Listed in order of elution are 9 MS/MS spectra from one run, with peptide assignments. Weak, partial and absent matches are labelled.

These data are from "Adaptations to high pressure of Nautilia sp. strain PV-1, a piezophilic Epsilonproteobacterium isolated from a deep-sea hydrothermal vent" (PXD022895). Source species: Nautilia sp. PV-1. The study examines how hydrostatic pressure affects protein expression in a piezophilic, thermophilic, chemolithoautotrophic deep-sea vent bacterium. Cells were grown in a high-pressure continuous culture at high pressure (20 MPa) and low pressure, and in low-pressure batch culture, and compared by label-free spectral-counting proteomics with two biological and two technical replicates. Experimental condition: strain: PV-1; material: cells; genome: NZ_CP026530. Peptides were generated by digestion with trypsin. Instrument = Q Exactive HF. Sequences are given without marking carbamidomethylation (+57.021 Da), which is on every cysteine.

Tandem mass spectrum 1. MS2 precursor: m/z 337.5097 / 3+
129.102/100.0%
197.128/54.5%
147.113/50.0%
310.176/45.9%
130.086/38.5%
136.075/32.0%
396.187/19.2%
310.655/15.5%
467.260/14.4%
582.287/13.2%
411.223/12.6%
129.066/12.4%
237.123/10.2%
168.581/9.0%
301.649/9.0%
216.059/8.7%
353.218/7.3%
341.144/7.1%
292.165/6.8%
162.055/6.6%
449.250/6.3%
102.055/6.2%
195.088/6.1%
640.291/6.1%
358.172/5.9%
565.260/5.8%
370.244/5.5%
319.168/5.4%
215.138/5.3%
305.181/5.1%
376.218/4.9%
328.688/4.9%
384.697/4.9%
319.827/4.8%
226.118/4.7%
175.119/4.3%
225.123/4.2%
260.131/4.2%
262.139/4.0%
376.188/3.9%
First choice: EIKNDTYK 0.95
Mods: none; Matched intensity: 62%; Residues the ladder does not order: E1-I2, N4-D5
Identified fragments:
129.102/100.0% [y1-H2O+]
197.128/54.5% [n/a]
147.113/50.0% [y1+]
310.176/45.9% [y2+]
130.086/38.5% [y1-NH3+]
136.075/32.0% [imm(Y)]
396.187/19.2% [n/a]
310.655/15.5% [n/a]
467.260/14.4% [b4-H2O+]
582.287/13.2% [b5-H2O+]
411.223/12.6% [y3+]
129.066/12.4% [n/a]
237.123/10.2% [n/a]
168.581/9.0% [n/a]
301.649/9.0% [n/a]
216.059/8.7% [n/a]
353.218/7.3% [b3-H2O+]
341.144/7.1% [n/a]
292.165/6.8% [y2-H2O+]
162.055/6.6% [n/a]
449.250/6.3% [n/a]
102.055/6.2% [a1+]
195.088/6.1% [n/a]
640.291/6.1% [y5+]
358.172/5.9% [internal KND]
565.260/5.8% [n/a]
370.244/5.5% [n/a]
319.168/5.4% [n/a]
215.138/5.3% [a2+]
305.181/5.1% [n/a]
376.218/4.9% [n/a]
328.688/4.9% [n/a]
384.697/4.9% [y6++]
319.827/4.8% [n/a]
226.118/4.7% [n/a]
175.119/4.3% [n/a]
225.123/4.2% [b2-H2O+]
260.131/4.2% [n/a]
262.139/4.0% [n/a]
376.188/3.9% [y6-NH3++]

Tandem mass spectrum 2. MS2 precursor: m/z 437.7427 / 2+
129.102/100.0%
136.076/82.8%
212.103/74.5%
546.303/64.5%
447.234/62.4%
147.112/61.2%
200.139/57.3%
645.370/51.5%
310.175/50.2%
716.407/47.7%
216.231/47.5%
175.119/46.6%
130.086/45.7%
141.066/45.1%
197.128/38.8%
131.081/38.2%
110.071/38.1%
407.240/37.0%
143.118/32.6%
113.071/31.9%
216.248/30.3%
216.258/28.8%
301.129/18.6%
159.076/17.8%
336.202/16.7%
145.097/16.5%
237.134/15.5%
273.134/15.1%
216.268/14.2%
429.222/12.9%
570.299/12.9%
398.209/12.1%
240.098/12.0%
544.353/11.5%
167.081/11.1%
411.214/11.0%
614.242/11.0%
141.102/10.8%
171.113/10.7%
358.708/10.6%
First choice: GTAVVHYK 0.98
Mods: none; Matched intensity: 70%; Residues the ladder does not order: G1-T2
Identified fragments:
129.102/100.0% [y1-H2O+]
136.076/82.8% [imm(Y)]
212.103/74.5% [b3-H2O+]
546.303/64.5% [y4+]
447.234/62.4% [y3+]
147.112/61.2% [y1+]
200.139/57.3% [n/a]
645.370/51.5% [y5+]
310.175/50.2% [y2+]
716.407/47.7% [y6+]
216.231/47.5% [n/a]
175.119/46.6% [n/a]
130.086/45.7% [y1-NH3+]
141.066/45.1% [b2-H2O+]
197.128/38.8% [n/a]
131.081/38.2% [a2+]
110.071/38.1% [imm(H)]
407.240/37.0% [internal AVVH]
143.118/32.6% [internal AV-CO]
113.071/31.9% [n/a]
216.248/30.3% [n/a]
216.258/28.8% [n/a]
301.129/18.6% [internal HY]
159.076/17.8% [b2+]
336.202/16.7% [internal VVH]
145.097/16.5% [n/a]
237.134/15.5% [internal VH]
273.134/15.1% [internal HY-CO]
216.268/14.2% [n/a]
429.222/12.9% [y3-H2O+]
570.299/12.9% [n/a]
398.209/12.1% [n/a]
240.098/12.0% [n/a]
544.353/11.5% [n/a]
167.081/11.1% [n/a]
411.214/11.0% [n/a]
614.242/11.0% [n/a]
141.102/10.8% [n/a]
171.113/10.7% [internal AV]
358.708/10.6% [y6++]

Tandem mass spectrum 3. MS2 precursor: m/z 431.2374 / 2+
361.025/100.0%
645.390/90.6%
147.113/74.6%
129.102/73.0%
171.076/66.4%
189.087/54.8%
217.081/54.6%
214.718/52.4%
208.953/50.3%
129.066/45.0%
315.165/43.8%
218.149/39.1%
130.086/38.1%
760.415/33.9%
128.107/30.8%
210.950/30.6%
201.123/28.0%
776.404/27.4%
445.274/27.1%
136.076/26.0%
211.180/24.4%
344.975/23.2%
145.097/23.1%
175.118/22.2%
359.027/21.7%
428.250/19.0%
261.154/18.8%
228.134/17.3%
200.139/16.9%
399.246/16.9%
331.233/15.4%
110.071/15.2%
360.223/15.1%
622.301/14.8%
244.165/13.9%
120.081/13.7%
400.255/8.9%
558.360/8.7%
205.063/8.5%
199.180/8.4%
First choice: TDSLNIAK 0.99
Mods: none; Matched intensity: 47%; Residues the ladder does not order: none
Identified fragments:
361.025/100.0% [n/a]
645.390/90.6% [y6+]
147.113/74.6% [y1+]
129.102/73.0% [y1-H2O+]
171.076/66.4% [n/a]
189.087/54.8% [a2+]
217.081/54.6% [b2+]
214.718/52.4% [n/a]
208.953/50.3% [n/a]
129.066/45.0% [n/a]
315.165/43.8% [internal SLN]
218.149/39.1% [y2+]
130.086/38.1% [y1-NH3+]
760.415/33.9% [y7+]
128.107/30.8% [n/a]
210.950/30.6% [n/a]
201.123/28.0% [y2-NH3+]
776.404/27.4% [n/a]
445.274/27.1% [y4+]
136.076/26.0% [n/a]
211.180/24.4% [n/a]
344.975/23.2% [n/a]
145.097/23.1% [n/a]
175.118/22.2% [n/a]
359.027/21.7% [n/a]
428.250/19.0% [y4-NH3+]
261.154/18.8% [n/a]
228.134/17.3% [n/a]
200.139/16.9% [y2-H2O+]
399.246/16.9% [n/a]
331.233/15.4% [y3+]
110.071/15.2% [n/a]
360.223/15.1% [n/a]
622.301/14.8% [n/a]
244.165/13.9% [n/a]
120.081/13.7% [n/a]
400.255/8.9% [n/a]
558.360/8.7% [y5+]
205.063/8.5% [n/a]
199.180/8.4% [n/a]

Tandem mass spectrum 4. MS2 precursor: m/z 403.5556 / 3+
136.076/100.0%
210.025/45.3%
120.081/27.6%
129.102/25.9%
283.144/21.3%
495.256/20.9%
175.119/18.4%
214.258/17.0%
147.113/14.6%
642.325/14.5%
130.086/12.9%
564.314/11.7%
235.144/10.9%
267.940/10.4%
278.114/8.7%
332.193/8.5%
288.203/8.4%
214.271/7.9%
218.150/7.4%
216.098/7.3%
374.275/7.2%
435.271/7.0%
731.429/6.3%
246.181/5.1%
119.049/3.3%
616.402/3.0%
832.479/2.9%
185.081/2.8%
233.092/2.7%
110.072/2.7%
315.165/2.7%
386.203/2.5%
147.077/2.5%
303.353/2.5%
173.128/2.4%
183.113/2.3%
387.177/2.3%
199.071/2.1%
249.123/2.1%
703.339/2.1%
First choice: VYNTDEIKVK 0.95
Mods: none; Matched intensity: 41%; Residues the ladder does not order: V1-N3, E6-I7
Identified fragments:
136.076/100.0% [imm(Y)]
210.025/45.3% [n/a]
120.081/27.6% [n/a]
129.102/25.9% [y1-H2O+]
283.144/21.3% [n/a]
495.256/20.9% [n/a]
175.119/18.4% [n/a]
214.258/17.0% [n/a]
147.113/14.6% [y1+]
642.325/14.5% [n/a]
130.086/12.9% [y1-NH3+]
564.314/11.7% [n/a]
235.144/10.9% [a2+]
267.940/10.4% [n/a]
278.114/8.7% [n/a]
332.193/8.5% [n/a]
288.203/8.4% [n/a]
214.271/7.9% [n/a]
218.150/7.4% [n/a]
216.098/7.3% [n/a]
374.275/7.2% [y3+]
435.271/7.0% [n/a]
731.429/6.3% [y6+]
246.181/5.1% [y2+]
119.049/3.3% [n/a]
616.402/3.0% [y5+]
832.479/2.9% [y7+]
185.081/2.8% [n/a]
233.092/2.7% [n/a]
110.072/2.7% [n/a]
315.165/2.7% [n/a]
386.203/2.5% [n/a]
147.077/2.5% [n/a]
303.353/2.5% [n/a]
173.128/2.4% [n/a]
183.113/2.3% [n/a]
387.177/2.3% [n/a]
199.071/2.1% [n/a]
249.123/2.1% [n/a]
703.339/2.1% [n/a]

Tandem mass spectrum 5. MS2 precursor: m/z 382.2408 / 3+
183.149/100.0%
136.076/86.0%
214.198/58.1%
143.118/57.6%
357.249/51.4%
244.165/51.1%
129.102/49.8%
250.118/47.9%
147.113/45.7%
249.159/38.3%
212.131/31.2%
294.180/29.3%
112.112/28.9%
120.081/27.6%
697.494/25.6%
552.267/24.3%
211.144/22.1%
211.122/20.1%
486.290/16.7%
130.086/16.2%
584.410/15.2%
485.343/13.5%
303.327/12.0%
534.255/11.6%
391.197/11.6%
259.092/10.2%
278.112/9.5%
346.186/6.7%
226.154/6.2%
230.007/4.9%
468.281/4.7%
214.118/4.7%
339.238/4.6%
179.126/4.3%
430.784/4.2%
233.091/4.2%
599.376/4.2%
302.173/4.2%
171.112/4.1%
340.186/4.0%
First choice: AVNYLVKPIK 0.98
Mods: none; Matched intensity: 40%; Residues the ladder does not order: A1-V2, P8-I9
Identified fragments:
183.149/100.0% [n/a]
136.076/86.0% [imm(Y)]
214.198/58.1% [n/a]
143.118/57.6% [a2+]
357.249/51.4% [y3+]
244.165/51.1% [n/a]
129.102/49.8% [y1-H2O+]
250.118/47.9% [n/a]
147.113/45.7% [y1+]
249.159/38.3% [n/a]
212.131/31.2% [n/a]
294.180/29.3% [n/a]
112.112/28.9% [n/a]
120.081/27.6% [n/a]
697.494/25.6% [y6+]
552.267/24.3% [n/a]
211.144/22.1% [n/a]
211.122/20.1% [n/a]
486.290/16.7% [n/a]
130.086/16.2% [y1-NH3+]
584.410/15.2% [y5+]
485.343/13.5% [y4+]
303.327/12.0% [n/a]
534.255/11.6% [n/a]
391.197/11.6% [internal NYL]
259.092/10.2% [n/a]
278.112/9.5% [n/a]
346.186/6.7% [n/a]
226.154/6.2% [n/a]
230.007/4.9% [n/a]
468.281/4.7% [n/a]
214.118/4.7% [n/a]
339.238/4.6% [y3-H2O+]
179.126/4.3% [y3++]
430.784/4.2% [y7++]
233.091/4.2% [n/a]
599.376/4.2% [n/a]
302.173/4.2% [n/a]
171.112/4.1% [b2+]
340.186/4.0% [n/a]

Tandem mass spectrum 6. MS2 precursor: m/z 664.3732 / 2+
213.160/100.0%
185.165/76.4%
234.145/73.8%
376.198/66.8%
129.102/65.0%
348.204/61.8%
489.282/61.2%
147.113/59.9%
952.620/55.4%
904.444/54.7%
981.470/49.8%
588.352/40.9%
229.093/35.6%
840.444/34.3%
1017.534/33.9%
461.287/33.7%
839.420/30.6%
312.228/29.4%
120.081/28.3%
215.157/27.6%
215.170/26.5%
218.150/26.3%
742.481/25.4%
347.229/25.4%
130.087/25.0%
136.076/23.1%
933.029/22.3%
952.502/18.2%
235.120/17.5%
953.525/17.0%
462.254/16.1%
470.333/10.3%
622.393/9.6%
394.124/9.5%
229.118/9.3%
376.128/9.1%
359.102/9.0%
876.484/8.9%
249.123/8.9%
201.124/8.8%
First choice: NNM(ox)PIGLQLIAK 0.90
Mods: oxidation on M3; Matched intensity: 24%; Residues the ladder does not order: P4-I5, G6-I10
Identified fragments:
213.160/100.0% [n/a]
185.165/76.4% [n/a]
234.145/73.8% [n/a]
376.198/66.8% [n/a]
129.102/65.0% [y1-H2O+]
348.204/61.8% [n/a]
489.282/61.2% [n/a]
147.113/59.9% [y1+]
952.620/55.4% [y9+]
904.444/54.7% [n/a]
981.470/49.8% [n/a]
588.352/40.9% [n/a]
229.093/35.6% [b2+]
840.444/34.3% [n/a]
1017.534/33.9% [n/a]
461.287/33.7% [n/a]
839.420/30.6% [n/a]
312.228/29.4% [n/a]
120.081/28.3% [n/a]
215.157/27.6% [n/a]
215.170/26.5% [n/a]
218.150/26.3% [y2+]
742.481/25.4% [y7+]
347.229/25.4% [n/a]
130.087/25.0% [y1-NH3+]
136.076/23.1% [n/a]
933.029/22.3% [n/a]
952.502/18.2% [n/a]
235.120/17.5% [n/a]
953.525/17.0% [n/a]
462.254/16.1% [n/a]
470.333/10.3% [n/a]
622.393/9.6% [n/a]
394.124/9.5% [n/a]
229.118/9.3% [n/a]
376.128/9.1% [b3+]
359.102/9.0% [b3-NH3+]
876.484/8.9% [n/a]
249.123/8.9% [n/a]
201.124/8.8% [y2-NH3+]

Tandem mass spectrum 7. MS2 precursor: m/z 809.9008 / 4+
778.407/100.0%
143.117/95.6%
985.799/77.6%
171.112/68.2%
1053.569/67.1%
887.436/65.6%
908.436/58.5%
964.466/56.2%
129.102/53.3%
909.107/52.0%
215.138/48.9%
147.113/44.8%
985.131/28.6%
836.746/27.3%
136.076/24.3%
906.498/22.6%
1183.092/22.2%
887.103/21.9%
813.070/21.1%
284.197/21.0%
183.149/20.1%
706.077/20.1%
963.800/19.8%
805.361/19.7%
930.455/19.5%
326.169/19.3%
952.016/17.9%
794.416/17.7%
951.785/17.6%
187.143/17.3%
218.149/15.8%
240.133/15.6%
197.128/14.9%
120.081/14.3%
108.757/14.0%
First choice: GIITESEAANM(ox)SDKEAFM(ox)LIFKPGFSTAAK 0.90
Mods: oxidation on M11 and oxidation on M18; Matched intensity: 54%; Residues the ladder does not order: G1-I2, T4-E5, S6-I20, P23-A28
Identified fragments:
778.407/100.0% [y8+]
143.117/95.6% [a2+]
985.799/77.6% [n/a]
171.112/68.2% [b2+]
1053.569/67.1% [y10+]
887.436/65.6% [n/a]
908.436/58.5% [y25+++]
964.466/56.2% [n/a]
129.102/53.3% [y1-H2O+]
909.107/52.0% [n/a]
215.138/48.9% [internal IT]
147.113/44.8% [y1+]
985.131/28.6% [y27+++]
836.746/27.3% [n/a]
136.076/24.3% [n/a]
906.498/22.6% [y9+]
1183.092/22.2% [n/a]
887.103/21.9% [n/a]
813.070/21.1% [n/a]
284.197/21.0% [b3+]
183.149/20.1% [n/a]
706.077/20.1% [n/a]
963.800/19.8% [n/a]
805.361/19.7% [n/a]
930.455/19.5% [n/a]
326.169/19.3% [n/a]
952.016/17.9% [n/a]
794.416/17.7% [n/a]
951.785/17.6% [n/a]
187.143/17.3% [internal IT-CO]
218.149/15.8% [y2+]
240.133/15.6% [n/a]
197.128/14.9% [internal IT-H2O]
120.081/14.3% [imm(F)]
108.757/14.0% [n/a]

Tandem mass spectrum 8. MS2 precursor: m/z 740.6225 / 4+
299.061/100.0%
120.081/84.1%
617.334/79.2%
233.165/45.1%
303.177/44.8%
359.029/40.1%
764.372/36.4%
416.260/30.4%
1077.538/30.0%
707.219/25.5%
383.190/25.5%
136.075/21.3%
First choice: FIGAAM(ox)SIGALSPEAHEILAEAM(ox)NSLGAR 0.60
Identified fragments:
299.061/100.0% [n/a]
120.081/84.1% [imm(F)]
617.334/79.2% [y6+]
233.165/45.1% [a2+]
303.177/44.8% [y3+]
359.029/40.1% [n/a]
764.372/36.4% [y7+]
416.260/30.4% [y4+]
1077.538/30.0% [n/a]
707.219/25.5% [n/a]
383.190/25.5% [n/a]
136.075/21.3% [n/a]

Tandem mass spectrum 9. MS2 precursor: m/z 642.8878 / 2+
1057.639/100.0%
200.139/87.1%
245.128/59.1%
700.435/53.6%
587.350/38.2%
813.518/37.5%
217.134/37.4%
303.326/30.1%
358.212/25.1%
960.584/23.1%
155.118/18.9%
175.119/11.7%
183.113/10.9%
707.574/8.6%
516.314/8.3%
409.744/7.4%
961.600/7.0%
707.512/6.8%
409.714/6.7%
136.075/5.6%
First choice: NIPFVLALLER 0.80
Identified fragments:
1057.639/100.0% [y9+]
200.139/87.1% [a2+]
245.128/59.1% [internal PF]
700.435/53.6% [n/a]
587.350/38.2% [n/a]
813.518/37.5% [y7+]
217.134/37.4% [internal PF-CO]
303.326/30.1% [n/a]
358.212/25.1% [internal IPF]
960.584/23.1% [y8+]
155.118/18.9% [n/a]
175.119/11.7% [y1+]
183.113/10.9% [n/a]
707.574/8.6% [n/a]
516.314/8.3% [n/a]
409.744/7.4% [n/a]
961.600/7.0% [n/a]
707.512/6.8% [n/a]
409.714/6.7% [n/a]
136.075/5.6% [n/a]